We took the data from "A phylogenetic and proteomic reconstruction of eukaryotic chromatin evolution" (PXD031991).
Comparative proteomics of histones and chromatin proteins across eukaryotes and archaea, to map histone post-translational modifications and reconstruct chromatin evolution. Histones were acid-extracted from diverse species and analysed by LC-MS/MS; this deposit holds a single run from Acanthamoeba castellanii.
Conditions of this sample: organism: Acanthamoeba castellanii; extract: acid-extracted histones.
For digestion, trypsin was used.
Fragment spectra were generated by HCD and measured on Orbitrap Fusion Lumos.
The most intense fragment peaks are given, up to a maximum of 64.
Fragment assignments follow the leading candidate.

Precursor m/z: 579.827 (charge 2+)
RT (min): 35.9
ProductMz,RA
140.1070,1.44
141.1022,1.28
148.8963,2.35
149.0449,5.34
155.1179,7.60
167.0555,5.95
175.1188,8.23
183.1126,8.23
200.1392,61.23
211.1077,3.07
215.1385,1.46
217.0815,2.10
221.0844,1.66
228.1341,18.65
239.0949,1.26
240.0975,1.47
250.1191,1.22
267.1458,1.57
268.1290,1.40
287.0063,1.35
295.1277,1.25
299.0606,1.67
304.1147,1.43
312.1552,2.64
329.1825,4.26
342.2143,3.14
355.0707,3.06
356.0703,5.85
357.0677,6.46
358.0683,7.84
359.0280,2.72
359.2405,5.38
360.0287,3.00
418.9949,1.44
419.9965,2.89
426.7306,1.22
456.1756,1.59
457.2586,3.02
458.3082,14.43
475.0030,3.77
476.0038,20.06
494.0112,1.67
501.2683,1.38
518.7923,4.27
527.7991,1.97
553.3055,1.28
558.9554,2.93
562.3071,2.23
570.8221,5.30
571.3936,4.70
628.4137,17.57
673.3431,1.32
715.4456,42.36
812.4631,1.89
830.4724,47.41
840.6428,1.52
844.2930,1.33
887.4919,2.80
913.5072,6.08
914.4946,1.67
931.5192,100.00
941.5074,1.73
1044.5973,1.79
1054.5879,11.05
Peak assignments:
y1: 175.1188
y2: 359.2405
y3: 458.3082
y4: 571.3936
y5: 628.4137
y6: 715.4456
y7: 830.4724
y8: 931.5192
y9: 1044.5973
b2: 228.1341
b3: 329.1825
y2-NH3: 342.2143
y7-H2O: 812.4631
y8-H2O: 913.5072
y8-NH3: 914.4946
y8-H2O²⁺: 457.2586
b2-NH3: 211.1077
b3-NH3: 312.1552
a2: 200.1392
p-H2O²⁺: 570.8221
int. LT: 215.1385
int. TD: 217.0815
int. TDS: 304.1147
Best match: NLTDSGIVK[Propionyl]R
Confidence: 90%
Runners-up: -
Modifications: propionylation on K9
Formula: C49H87N15O17
Calculated monoisotopic mass: 1157.6404 Da
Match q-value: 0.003
From protein: Putative transcriptional regulator, AsnC family (NVIE_016470, A0A060HH57)
Position in protein: 56-65
Neutral mass: 1157.639 Da
Residues whose order the peaks leave open: none